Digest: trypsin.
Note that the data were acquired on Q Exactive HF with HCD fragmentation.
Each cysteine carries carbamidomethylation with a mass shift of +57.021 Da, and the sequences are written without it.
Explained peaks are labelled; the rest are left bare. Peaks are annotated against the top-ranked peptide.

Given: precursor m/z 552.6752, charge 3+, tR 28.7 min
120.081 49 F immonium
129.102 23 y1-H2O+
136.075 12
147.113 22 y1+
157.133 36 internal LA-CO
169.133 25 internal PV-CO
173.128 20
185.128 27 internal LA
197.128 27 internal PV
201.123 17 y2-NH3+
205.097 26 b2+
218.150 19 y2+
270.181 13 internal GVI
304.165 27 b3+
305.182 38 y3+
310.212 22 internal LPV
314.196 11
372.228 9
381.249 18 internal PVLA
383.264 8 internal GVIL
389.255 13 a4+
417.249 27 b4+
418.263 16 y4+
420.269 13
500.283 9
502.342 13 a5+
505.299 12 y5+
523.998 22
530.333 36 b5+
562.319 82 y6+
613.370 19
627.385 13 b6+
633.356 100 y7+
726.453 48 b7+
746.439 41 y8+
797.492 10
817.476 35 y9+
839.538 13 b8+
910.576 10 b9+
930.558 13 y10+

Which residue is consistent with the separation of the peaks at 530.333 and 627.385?
Subtraction gives 97.052, which matches the residue mass of proline (P) (97.053).

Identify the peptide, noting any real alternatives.
FGVILPVLAIAGSLSAK (99%)

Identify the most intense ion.
It is y7+ at m/z 633.356: the last 7 residues (AGSLSAK), charge 1+.